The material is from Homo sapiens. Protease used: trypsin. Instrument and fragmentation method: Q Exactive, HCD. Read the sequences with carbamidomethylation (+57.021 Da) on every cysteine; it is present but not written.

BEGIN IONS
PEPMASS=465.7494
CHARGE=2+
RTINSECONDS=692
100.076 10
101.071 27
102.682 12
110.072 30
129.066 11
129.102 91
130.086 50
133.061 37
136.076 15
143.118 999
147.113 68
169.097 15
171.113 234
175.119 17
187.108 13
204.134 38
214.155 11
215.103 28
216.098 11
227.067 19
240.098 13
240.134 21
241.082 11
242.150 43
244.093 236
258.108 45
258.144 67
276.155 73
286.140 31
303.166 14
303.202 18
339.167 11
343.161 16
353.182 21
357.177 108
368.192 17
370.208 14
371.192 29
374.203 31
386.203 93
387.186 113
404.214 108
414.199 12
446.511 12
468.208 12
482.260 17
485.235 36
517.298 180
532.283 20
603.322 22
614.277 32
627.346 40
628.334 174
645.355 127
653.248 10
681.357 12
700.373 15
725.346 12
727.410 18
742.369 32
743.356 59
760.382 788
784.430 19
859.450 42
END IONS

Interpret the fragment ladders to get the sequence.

The precursor's neutral mass is 929.484 Da, given m/z 465.7494 and charge 2+.

The y series goes from the C-terminus, and its starting value is water plus a proton (19.018):
y1 147.113: +128.095 = K
y2 276.155: +129.042 = E
y3 404.214: +128.059 = Q
y4 517.298: +113.084 = L/I
y5 645.355: +128.057 = Q
y6 760.382: +115.027 = D
y7 859.450: +99.068 = V
From the last y ion to the whole peptide (MH+): 71.04 = A

b-ion series, N-terminus onward, starting at 1.007 (a proton):
b2 171.113: +170.106 = a gap that fits A + V, or G + L/I (order open)
b3 286.140: +115.027 = D
b4 414.199: +128.059 = Q

matched_peptide = AVDQLQEK; calculated_mass = 929.482 Da. The masses do not tell L from I, so that choice is not read from the ladders.

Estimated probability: 99%
Peaks accounted for:
147.113  y1
276.155  y2
404.214  y3
517.298  y4
645.355  y5
760.382  y6
859.450  y7
171.113  b2
286.140  b3
414.199  b4
129.102  y1-H2O
130.086  y1-NH3
386.203  y3-H2O
387.186  y3-NH3
627.346  y5-H2O
628.334  y5-NH3
742.369  y6-H2O
743.356  y6-NH3
143.118  a2
258.144  a3
187.108  internal VD-CO
214.155  internal QL-CO
215.103  internal VD
216.098  internal DQ-CO
240.098  internal QE-H2O
242.150  internal QL
244.093  internal DQ
258.108  internal QE
343.161  internal VDQ
353.182  internal LQE-H2O
357.177  internal DQL
370.208  internal QLQ
371.192  internal LQE
485.235  internal DQLQ
101.071  immonium Q